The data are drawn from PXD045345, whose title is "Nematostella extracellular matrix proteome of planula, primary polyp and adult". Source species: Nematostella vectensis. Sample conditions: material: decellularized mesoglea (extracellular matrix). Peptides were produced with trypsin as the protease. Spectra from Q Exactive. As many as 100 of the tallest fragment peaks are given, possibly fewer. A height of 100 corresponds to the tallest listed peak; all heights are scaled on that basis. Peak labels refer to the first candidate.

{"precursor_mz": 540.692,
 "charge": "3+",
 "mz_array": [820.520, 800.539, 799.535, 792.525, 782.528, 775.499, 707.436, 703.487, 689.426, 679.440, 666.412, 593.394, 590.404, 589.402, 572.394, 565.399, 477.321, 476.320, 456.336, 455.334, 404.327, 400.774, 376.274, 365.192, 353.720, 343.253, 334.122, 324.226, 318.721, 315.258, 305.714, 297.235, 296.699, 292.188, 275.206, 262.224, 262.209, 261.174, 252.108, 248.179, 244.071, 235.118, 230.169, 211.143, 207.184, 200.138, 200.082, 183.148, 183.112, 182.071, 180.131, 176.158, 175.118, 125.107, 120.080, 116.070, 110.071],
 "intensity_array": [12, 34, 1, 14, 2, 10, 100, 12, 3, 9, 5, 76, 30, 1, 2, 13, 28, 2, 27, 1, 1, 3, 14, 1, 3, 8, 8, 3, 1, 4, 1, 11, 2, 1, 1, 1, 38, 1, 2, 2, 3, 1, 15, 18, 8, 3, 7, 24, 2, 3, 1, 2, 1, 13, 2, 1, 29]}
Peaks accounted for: 376.274 y1 | 477.321 y2 | 590.404 y3 | 703.487 y4 | 800.539 y5 | 400.774 y5++ | 343.253 b1 | 456.336 b2 | 593.394 b3 | 707.436 b4 | 820.520 b5 | 572.394 y3-H2O | 782.528 y5-H2O | 689.426 b4-H2O | 315.258 a1 | 565.399 a3 | 679.440 a4 | 792.525 a5 | 183.148 internal IP-CO | 211.143 internal IP | 252.108 internal HN | 324.226 internal IPL | 365.192 internal LHN | 110.071 imm(H) | 230.169 intact tag
Sequence: (+229.16)-ILHNIPLLTK(+229.16)
Match probability: 99%
PTMs: a TMT 6/10/11-plex tag on the N-terminus and a TMT 6/10/11-plex tag on K10
Cleavages seen: 9 of 9
Order not fixed by the main ion series: none